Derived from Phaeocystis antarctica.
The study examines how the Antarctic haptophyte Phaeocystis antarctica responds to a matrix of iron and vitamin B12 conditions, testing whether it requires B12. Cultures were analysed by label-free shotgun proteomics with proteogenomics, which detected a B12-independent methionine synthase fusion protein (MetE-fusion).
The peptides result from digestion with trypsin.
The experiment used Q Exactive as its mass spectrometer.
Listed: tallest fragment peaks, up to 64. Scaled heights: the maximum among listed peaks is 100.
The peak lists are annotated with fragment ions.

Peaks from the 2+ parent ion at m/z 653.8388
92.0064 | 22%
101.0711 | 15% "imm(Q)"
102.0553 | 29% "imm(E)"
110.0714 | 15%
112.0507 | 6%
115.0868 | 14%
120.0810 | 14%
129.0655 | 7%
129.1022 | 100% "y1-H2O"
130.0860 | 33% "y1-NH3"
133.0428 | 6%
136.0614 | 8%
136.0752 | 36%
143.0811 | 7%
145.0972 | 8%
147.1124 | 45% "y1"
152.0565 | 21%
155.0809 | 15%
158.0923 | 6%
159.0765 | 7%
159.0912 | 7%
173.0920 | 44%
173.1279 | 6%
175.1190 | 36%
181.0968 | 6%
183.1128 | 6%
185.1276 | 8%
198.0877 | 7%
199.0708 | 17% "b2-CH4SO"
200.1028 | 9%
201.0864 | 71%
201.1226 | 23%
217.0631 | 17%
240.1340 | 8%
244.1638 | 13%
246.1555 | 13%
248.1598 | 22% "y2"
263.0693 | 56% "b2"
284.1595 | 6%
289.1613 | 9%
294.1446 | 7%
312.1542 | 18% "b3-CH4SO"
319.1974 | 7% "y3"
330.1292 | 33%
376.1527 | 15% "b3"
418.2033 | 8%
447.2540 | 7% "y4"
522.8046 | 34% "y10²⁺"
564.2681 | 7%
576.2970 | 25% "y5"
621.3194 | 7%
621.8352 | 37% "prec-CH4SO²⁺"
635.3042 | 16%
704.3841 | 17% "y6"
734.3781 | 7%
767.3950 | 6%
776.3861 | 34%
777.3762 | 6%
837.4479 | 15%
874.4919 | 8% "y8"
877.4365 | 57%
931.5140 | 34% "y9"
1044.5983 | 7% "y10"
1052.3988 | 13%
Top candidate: M[Oxidation]DLGGLKEQATK [high]
Modified residues: oxidation on M1
Formula: C54H95N15O20S
Mass error: +2.4 ppm
Matched intensity: 43%
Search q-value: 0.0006
Source protein: Uncharacterized protein (PANT1444_LOCUS3159, A0A6T7NWX1)
Location: 47-58
Protein's organism: Phaeocystis antarctica
Order not shown by the fragments: M1-D2, G5-L6